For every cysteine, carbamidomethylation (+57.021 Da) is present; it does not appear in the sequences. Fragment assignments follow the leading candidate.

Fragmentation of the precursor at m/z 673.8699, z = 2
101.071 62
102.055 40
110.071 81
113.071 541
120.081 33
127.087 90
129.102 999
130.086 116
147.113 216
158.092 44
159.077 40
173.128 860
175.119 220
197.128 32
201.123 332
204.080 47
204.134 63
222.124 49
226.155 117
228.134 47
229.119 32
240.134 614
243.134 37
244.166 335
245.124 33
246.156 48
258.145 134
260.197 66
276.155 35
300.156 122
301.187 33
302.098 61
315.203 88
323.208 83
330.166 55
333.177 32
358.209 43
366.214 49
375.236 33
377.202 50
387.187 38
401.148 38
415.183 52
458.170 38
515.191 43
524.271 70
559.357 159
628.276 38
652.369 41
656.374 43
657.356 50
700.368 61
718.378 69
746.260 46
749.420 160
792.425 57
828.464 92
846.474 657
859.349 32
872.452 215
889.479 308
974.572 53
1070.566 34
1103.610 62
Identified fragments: 147.113 -> y(1) +K, 276.155 -> y(2) +E, 377.202 -> y(3) +T, 524.271 -> y(4) +F, 652.369 -> y(5) +K, 749.420 -> y(6) +P, 846.474 -> y(7) +P, 974.572 -> y(8) +K, 1103.610 -> y(9) +E, 129.102 -> y(1)-H2O, 130.086 -> y(1)-NH3, 258.145 -> y(2)-H2O, 828.464 -> y(7)-H2O, 323.208 -> internal-KPP, 700.368 -> internal-PPKFTE, 102.055 -> imm E, 120.081 -> imm F
Peptide call: [Carbamyl]-TVEKPPKFTEK, 0.99
Modifications: carbamylation on the N-terminus; Theoretical neutral mass: 1345.7242 Da; Precursor error: +0.8 ppm; Matched intensity: 34%; Bonds covered: 9 of 10; Precursor neutral mass: 1345.725 Da

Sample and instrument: This one is from Homo sapiens. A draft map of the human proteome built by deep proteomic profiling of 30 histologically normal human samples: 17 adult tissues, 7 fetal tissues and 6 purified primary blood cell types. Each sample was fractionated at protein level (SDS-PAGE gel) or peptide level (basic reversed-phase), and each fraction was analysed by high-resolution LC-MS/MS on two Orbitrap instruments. The sample: clinical group: histologically normal; time: adult; material: CD4+ T cells; extract: SDS-PAGE gel protein fractionation; method: gel fractionation, LTQ Orbitrap Velos; fraction: 40. Enzymatic digestion was performed using trypsin. Method used for fragmentation: HCD.